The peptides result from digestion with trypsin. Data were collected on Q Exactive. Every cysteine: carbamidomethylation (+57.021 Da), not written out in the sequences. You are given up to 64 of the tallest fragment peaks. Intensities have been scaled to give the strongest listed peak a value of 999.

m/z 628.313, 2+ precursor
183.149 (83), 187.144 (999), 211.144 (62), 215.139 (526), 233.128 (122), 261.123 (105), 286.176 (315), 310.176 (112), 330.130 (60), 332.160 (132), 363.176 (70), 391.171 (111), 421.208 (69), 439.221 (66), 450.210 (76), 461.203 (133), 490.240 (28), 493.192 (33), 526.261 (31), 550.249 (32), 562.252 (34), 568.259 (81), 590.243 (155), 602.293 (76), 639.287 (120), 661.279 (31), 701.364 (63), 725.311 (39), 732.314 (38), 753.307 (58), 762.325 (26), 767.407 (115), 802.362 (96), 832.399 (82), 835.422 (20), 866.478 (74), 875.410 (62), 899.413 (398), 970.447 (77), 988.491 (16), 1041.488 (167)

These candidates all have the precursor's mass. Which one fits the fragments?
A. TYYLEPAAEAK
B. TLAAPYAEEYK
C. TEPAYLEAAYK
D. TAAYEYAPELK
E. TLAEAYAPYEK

B, peptide TLAAPYAEEYK. Matches (b and y ions) = 0 for A, 10 for B, 3 for C, 0 for D and 6 for E.

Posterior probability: 99%
Peaks accounted for: 187.14 (a2+) | 215.14 (b2+) | 233.13 (PY-CO internal) | 261.12 (PY internal) | 286.18 (b3+) | 310.18 (y2+) | 330.13 (AEE internal) | 332.16 (APY internal) | 421.21 (y3-H2O+) | 439.22 (y3+) | 450.21 (y7++) | 461.20 (PYAE internal) | 493.19 (YAEE internal) | 550.25 (y4-H2O+) | 568.26 (y4+) | 590.24 (PYAEE internal) | 753.31 (PYAEEY internal) | 802.36 (y6+) | 899.41 (y7+) | 970.45 (y8+) | 1041.49 (y9+)